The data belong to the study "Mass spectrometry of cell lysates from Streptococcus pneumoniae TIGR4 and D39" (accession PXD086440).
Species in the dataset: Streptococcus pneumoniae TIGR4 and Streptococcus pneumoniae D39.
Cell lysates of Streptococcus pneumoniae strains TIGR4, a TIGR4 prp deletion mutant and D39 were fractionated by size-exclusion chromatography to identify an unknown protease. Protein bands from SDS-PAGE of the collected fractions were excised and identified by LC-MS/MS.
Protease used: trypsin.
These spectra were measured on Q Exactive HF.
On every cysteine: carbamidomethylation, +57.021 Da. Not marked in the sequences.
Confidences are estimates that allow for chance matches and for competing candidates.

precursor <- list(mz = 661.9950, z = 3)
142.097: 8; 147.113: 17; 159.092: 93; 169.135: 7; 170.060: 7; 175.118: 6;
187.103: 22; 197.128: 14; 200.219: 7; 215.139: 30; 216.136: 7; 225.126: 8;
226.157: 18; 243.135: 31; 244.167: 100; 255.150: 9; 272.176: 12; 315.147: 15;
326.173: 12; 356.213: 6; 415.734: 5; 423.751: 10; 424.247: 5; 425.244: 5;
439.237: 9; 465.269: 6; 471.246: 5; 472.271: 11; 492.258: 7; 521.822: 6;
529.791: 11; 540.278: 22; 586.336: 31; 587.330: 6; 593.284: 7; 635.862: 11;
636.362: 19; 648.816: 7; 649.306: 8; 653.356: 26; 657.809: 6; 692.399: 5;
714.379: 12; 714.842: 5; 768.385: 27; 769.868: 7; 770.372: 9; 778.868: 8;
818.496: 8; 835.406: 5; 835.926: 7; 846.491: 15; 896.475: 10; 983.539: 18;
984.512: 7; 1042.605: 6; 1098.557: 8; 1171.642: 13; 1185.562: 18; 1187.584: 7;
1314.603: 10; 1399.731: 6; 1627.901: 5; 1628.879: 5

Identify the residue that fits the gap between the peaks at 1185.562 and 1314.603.
Observed difference: 129.041. Matching residue: glutamate (E). Residue mass: 129.043.

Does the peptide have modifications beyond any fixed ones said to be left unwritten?
No modifications to list.

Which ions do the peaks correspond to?
y1 (175.118), y4 (540.278), y5 (653.356), y6 (768.385), y7 (896.475), y8²⁺ (492.258), y10 (1185.562), y10²⁺ (593.284), y11 (1314.603), y11²⁺ (657.809), y13²⁺ (778.868), y14²⁺ (835.406), b3 (315.147), y11-NH3²⁺ (649.306), y13-H2O²⁺ (769.868), int LEL (356.213), W immonium (159.092), y13-H2O²⁺ 13C (770.372)

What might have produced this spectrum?
GAWLELESDSKDITYTR
Certainty: 99%
Other possibilities: none
Looks chimeric with: ITQHRPLPVEVLELDPK/3 at m/z 662.05, with y1 (147.113), b2 (215.139), y4 (472.271), b7 (846.491), b9 (1042.605), b10 (1171.642)